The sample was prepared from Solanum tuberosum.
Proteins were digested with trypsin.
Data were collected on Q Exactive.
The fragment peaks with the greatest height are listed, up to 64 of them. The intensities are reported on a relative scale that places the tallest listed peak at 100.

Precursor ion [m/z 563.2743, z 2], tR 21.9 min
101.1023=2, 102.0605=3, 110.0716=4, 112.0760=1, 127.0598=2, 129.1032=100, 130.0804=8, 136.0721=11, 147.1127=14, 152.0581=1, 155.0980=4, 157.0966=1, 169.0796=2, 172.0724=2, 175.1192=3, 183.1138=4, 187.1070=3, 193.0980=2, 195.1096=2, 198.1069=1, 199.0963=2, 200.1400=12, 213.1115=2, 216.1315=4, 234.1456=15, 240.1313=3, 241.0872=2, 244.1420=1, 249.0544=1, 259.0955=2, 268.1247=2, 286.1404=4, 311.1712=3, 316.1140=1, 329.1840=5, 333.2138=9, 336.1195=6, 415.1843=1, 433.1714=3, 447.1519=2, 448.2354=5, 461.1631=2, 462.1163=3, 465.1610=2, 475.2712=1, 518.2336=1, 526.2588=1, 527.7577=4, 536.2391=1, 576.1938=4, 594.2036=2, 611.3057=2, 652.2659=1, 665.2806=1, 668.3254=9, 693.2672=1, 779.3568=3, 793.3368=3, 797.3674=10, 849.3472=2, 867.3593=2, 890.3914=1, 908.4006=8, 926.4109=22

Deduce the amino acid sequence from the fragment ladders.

The precursor sits at m/z 563.2743 with charge 2+, so the neutral mass is 1124.534 Da.

Take water plus a proton (19.018) as the start and read the y series from the C-terminus:
y1 147.1127: +128.0949 = K
y2 234.1456: +87.0329 = S
y3 333.2138: +99.0682 = V
y4 448.2354: +115.0216 = D
y5 611.3057: +163.0703 = Y
y6 668.3254: +57.0197 = G
y7 797.3674: +129.0420 = E
y8 926.4109: +129.0435 = E
Taking the last y ion from MH+ leaves 199.13 = a gap that fits A + K (order open)

Beginning at a proton (1.007), read the b ions from the N-terminus:
b2 200.1400: +199.1327 = a gap that fits A + K (order open)
b3 329.1840: +129.0440 = E
b? 793.3368: +464.1528 = a gap that this step does not resolve
From the final b ion to the full peptide (MH+, water subtracted): 314.19 = a gap that fits K + W (order open)

Sequence with mass gaps: {199.1327}EEGYDVSK.

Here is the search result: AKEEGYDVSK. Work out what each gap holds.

199.1327 = AK (calculated 199.132)
The peptide's calculated mass is 1124.535 Da.

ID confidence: 99%
Explained peaks: y1-H2O 129.1032 | y1 147.1127 | b2-NH3 183.1138 | b2 200.1400 | y2-H2O 216.1315 | y2 234.1456 | b3-H2O 311.1712 | int. EEG 316.1140 | b3 329.1840 | y3 333.2138 | int. GYD 336.1195 | y4 448.2354 | int. EGYD 465.1610 | y9^2 527.7577 | y5 611.3057 | y6 668.3254 | y7-H2O 779.3568 | b7 793.3368 | y7 797.3674 | y8-H2O 908.4006 | y8 926.4109